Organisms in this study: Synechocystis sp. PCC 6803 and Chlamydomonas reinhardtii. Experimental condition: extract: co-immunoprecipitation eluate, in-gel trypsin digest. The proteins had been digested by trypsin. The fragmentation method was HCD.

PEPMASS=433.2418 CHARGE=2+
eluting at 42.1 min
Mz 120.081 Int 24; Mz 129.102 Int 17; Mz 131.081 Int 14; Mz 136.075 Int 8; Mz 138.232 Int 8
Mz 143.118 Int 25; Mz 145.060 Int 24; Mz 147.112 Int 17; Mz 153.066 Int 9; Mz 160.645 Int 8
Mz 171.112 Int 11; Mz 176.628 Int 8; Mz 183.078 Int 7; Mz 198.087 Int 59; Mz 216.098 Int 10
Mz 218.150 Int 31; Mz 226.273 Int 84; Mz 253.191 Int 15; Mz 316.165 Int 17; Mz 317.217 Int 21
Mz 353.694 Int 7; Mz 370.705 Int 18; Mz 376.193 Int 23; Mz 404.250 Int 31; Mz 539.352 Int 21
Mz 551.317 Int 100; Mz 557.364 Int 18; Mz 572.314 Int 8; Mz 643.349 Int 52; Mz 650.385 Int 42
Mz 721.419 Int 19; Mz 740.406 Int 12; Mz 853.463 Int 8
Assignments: 147.112 [y1]; 218.150 [y2]; 317.217 [y3]; 404.250 [y4]; 551.317 [y5]; 650.385 [y6]; 721.419 [y7]; 145.060 [b2]; 216.098 [b3]; 129.102 [y1-H2O]; 198.087 [b3-H2O]; 143.118 [int. AV-CO]; 171.112 [int. AV]; 120.081 [imm(F)]
Call: GSAVFSVAK
Reliability: 99%
Theoretical neutral mass: 864.4705 Da | Mass error: -1.7 ppm | Matched intensity: 55% | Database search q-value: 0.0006 | Neutral mass: 864.469 Da